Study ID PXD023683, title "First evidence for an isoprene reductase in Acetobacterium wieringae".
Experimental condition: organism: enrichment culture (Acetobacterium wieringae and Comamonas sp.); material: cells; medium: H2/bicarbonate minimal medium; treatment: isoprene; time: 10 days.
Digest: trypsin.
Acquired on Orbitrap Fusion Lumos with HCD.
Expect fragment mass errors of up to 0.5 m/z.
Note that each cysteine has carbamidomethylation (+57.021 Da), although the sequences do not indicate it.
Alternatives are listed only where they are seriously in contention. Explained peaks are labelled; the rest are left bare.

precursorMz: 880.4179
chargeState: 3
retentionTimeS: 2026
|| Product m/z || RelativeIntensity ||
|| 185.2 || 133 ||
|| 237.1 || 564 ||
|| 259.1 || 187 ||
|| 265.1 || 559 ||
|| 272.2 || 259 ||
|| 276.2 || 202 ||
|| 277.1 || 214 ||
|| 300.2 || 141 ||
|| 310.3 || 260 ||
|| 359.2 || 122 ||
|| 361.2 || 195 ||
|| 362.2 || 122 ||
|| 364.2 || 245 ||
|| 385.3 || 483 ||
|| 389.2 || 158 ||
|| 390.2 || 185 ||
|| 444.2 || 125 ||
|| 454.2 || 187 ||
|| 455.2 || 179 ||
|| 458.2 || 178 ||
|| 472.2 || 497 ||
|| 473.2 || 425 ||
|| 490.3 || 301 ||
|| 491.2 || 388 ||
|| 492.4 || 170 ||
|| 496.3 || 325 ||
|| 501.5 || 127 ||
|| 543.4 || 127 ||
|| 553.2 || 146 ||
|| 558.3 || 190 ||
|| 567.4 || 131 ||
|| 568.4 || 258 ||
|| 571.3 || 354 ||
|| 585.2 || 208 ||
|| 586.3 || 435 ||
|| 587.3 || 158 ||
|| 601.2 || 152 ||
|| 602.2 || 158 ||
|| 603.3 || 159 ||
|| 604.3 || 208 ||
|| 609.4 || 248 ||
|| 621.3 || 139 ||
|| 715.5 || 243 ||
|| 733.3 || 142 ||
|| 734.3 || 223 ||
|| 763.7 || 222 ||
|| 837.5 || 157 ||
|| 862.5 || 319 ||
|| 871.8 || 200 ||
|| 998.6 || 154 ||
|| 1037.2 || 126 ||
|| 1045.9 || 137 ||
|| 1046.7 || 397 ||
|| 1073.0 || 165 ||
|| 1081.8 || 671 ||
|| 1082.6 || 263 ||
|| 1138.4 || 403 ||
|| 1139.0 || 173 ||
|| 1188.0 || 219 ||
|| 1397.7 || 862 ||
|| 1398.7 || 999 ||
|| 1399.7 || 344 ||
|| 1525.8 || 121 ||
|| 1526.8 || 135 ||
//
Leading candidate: unidentified